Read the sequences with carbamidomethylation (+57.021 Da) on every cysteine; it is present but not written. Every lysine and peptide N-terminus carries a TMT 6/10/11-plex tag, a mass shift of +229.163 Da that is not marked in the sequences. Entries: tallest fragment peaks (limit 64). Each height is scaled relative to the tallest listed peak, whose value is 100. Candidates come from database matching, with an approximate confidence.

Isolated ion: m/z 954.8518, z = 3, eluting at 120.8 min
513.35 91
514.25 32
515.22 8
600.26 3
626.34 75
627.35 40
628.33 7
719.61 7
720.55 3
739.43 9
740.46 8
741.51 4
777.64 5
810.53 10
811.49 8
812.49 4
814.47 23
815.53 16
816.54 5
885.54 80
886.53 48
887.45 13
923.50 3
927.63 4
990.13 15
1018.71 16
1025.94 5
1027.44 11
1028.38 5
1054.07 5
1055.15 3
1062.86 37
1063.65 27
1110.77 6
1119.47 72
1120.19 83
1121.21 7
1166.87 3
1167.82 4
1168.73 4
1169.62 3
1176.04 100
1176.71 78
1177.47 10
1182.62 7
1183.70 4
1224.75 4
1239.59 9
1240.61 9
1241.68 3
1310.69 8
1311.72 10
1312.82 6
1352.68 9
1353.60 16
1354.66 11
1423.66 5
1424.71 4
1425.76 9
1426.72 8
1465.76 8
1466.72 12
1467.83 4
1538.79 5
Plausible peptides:
#1 QLETLAPSLQDPSQDSLAIIPSGPR (0.99)
Formula: C122[13C]4H209N32[15N]O42
Theoretical neutral mass: 2861.5337 Da
Error: -0.1 ppm
Share of listed intensity explained: 55%
Cleavages seen: 11 of 24
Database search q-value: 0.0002
Protein match: Mitogen-activated protein kinase-binding protein 1 (MAPKBP1, O60336)
Location: 874-898
Organism: Homo sapiens
Fragment annotation: 513.35 is y5+; 514.25 is y5+ isotope; 600.26 is b3+; 626.34 is y6+; 719.61 is y14++; 739.43 is y7+; 810.53 is y8+; 814.47 is b5+; 885.54 is b6+; 886.53 is b6+ isotope; 923.50 is y9+; 1027.44 is b17++; 1062.86 is b18++; 1119.47 is b19++; 1176.04 is b20++; 1182.62 is b9+; 1183.70 is b9+ isotope; 1310.69 is b10+; 1425.76 is b11+; 1426.72 is b11+ isotope

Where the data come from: The sample comes from Homo sapiens. The sample: fraction: 5. Peptides were generated by digestion with trypsin. Spectra were acquired by CID fragmentation; the instrument was Orbitrap Fusion Lumos. Fragment m/z values are accurate only to about 0.5.